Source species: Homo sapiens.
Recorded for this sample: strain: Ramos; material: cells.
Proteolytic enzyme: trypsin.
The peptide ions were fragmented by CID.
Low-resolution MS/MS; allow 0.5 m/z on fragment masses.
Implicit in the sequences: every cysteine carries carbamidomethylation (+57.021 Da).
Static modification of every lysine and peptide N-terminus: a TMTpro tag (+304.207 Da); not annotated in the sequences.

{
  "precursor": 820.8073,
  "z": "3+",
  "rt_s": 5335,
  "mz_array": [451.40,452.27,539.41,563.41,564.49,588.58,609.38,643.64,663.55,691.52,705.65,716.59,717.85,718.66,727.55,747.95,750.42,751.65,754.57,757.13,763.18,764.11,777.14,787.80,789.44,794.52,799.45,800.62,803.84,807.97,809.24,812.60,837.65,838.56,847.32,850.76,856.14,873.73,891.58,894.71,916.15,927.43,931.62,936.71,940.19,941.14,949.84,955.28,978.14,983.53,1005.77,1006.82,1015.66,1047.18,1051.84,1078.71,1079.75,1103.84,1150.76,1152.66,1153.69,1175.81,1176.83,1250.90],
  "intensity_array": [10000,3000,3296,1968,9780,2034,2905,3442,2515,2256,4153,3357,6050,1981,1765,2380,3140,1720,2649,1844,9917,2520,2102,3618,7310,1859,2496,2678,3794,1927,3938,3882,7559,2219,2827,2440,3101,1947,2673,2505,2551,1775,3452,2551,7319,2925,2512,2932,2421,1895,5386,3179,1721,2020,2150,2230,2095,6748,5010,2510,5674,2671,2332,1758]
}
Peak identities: y1 451.40, y2 564.49, y3 663.55, y5 837.65, y6 936.71, y7 1051.84, y9²⁺ 643.64, b9 1175.81, b11²⁺ 705.65, b12²⁺ 763.18, b14²⁺ 856.14, b17²⁺ 1005.77, b9²⁺ or b3 588.58, b13²⁺ or b5-H2O 812.60, y1 13C 452.27, y5 13C 838.56, b9 13C 1176.83
Proposed peptides:
* ALVELSGNSPHDVSSVLK (prob. 99%)
PTMs: only the fixed ones; Error: +4.9 ppm; Explained intensity: 35%; Cleavages seen: 8 of 17; Observed mass: 2459.400 Da; Residues the ladder does not order: A1-S9, P10-H11